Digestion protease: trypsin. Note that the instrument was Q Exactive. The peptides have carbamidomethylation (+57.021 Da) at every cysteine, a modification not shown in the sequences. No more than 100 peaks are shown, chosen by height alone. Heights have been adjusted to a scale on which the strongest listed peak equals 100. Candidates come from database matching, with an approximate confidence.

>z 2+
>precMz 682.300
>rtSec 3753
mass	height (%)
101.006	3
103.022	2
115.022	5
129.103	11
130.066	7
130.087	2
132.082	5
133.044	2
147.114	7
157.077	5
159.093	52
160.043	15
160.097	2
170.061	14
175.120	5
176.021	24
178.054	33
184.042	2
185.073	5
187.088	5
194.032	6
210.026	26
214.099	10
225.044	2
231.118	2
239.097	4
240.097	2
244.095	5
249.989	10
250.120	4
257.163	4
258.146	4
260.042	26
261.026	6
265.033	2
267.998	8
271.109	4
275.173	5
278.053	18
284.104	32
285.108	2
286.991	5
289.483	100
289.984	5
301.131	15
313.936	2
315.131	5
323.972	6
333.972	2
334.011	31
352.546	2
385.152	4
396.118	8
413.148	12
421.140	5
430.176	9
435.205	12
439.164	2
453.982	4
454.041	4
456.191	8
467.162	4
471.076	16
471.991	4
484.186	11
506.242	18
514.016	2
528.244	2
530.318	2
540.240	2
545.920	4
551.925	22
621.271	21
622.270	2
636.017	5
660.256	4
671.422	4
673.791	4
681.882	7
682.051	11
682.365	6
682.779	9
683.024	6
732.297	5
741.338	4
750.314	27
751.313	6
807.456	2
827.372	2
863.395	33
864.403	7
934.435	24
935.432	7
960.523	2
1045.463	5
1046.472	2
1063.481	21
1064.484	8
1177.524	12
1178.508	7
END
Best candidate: WNEALEDACQK (0.99)
Modifications: only the fixed ones
Matched intensity: 40%
Bonds covered: 10 of 10
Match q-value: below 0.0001
What each peak is: 147.114 is y1, 275.173 is y2, 435.205 is y3, 506.242 is y4, 621.271 is y5, 750.314 is y6, 863.395 is y7, 934.435 is y8, 1063.481 is y9, 1177.524 is y10, 301.131 is b2, 430.176 is b3, 129.103 is y1-H2O, 130.087 is y1-NH3, 257.163 is y2-H2O, 258.146 is y2-NH3, 732.297 is y6-H2O, 1045.463 is y9-H2O, 284.104 is b2-NH3, 413.148 is b3-NH3, 484.186 is b4-NH3, 673.791 is parent-NH3++, 315.131 is internal NEA, 133.044 is imm. C(cam), 159.093 is imm. W, 160.097 is imm. W iso1, 285.108 is b2-NH3 iso1, 622.270 is y5 iso1, 751.313 is y6 iso1, 864.403 is y7 iso1, 935.432 is y8 iso1, 1046.472 is y9-H2O iso1, 1064.484 is y9 iso1